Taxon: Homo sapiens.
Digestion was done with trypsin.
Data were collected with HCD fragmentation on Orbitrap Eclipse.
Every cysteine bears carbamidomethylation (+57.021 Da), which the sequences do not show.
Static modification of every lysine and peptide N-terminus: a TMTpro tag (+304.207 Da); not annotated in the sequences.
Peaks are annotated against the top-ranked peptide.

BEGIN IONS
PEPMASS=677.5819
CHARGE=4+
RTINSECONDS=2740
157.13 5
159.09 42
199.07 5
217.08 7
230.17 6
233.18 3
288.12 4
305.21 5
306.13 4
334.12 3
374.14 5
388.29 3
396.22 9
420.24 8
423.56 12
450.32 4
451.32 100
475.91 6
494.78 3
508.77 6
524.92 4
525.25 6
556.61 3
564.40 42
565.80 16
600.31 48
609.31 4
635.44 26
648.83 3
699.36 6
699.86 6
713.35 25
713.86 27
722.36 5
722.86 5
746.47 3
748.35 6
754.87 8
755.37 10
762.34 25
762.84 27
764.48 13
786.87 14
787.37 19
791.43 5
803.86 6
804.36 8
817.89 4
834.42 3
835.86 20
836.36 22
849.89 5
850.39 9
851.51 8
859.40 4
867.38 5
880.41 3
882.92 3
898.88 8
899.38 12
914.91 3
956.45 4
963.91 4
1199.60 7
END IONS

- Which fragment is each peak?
  159.09: Imm-W
199.07: internal SE-H2O
217.08: internal SE
288.12: internal SEA
305.21: whole tag
306.13: internal M[+15.9949]W-CO
334.12: internal M[+15.9949]W
374.14: internal PEM[+15.9949]
396.22: b4 2+
420.24: b1
451.32: y1
508.77: b7 2+
564.40: y2
565.80: b8 2+
600.31: b9-H3PO4 2+
635.44: y3
648.83: b10-H3PO4 2+
713.35: b11-H3PO4 2+
713.86: b11-H3PO4 2+ 13C
746.47: y4-H2O
762.34: b11 2+
762.84: b11 2+ 13C
764.48: y4
786.87: b12-H3PO4 2+
787.37: b12-H3PO4 2+ 13C
791.43: b4
835.86: b12 2+
836.36: b12 2+ 13C
851.51: y5
963.91: b14-NH3 2+
1199.60: b9-H3PO4

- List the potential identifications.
  DNTRPGANS[+79.9663]PEM[+15.9949]WSEAIK (almost certain, 99%)

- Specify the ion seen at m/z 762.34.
  That's b11 2+ at m/z 762.34, in other words the first 11 residues (DNTRPGANSPE), charge 2+.

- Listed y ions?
  y1, y2, y3, y4 and y5.